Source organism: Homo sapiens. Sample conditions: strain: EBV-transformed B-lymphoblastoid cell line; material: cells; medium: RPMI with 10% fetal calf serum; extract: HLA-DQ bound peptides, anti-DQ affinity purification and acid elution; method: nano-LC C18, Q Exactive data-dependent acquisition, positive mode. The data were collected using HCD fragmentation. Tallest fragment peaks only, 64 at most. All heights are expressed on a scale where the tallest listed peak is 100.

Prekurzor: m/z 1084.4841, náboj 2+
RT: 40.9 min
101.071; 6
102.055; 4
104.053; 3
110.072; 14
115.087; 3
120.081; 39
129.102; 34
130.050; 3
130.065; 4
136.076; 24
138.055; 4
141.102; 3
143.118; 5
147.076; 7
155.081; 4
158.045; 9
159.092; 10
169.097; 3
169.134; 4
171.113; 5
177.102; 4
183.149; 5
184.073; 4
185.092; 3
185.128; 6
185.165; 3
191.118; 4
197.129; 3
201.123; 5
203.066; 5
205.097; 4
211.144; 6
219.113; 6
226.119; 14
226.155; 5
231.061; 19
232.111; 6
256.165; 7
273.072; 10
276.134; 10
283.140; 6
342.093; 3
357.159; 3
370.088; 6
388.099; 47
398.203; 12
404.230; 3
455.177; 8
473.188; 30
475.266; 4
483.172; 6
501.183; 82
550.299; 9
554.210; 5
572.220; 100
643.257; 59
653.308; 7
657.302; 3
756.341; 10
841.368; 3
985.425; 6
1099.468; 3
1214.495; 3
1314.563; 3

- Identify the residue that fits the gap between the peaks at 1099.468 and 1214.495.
  The match is aspartate (D): gap 115.027, residue mass 115.027.

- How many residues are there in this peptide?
  21 residues long.

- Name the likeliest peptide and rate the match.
  (+42.01)-DDDIAALVVDNGSGMC(+57.02)KAGFA
Assignment confidence: 0.99

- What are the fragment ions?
    104.053 imm. M
  120.081 imm. F
  130.050 a1
  158.045 b1
  177.102 int GF-CO
  185.128 int IA
  203.066 int DD-CO
  205.097 int GF
  219.113 y2-H2O
  231.061 int DD
  256.165 int IAA
  273.072 b2
  276.134 y3-H2O
  370.088 b3-H2O
  388.099 b3
  404.230 int KAGF
  473.188 a4
  483.172 b4-H2O
  501.183 b4
  554.210 b5-H2O
  572.220 b5
  643.257 b6
  653.308 y6
  756.341 b7
  841.368 y8
  985.425 y10
  1099.468 y11
  1214.495 y12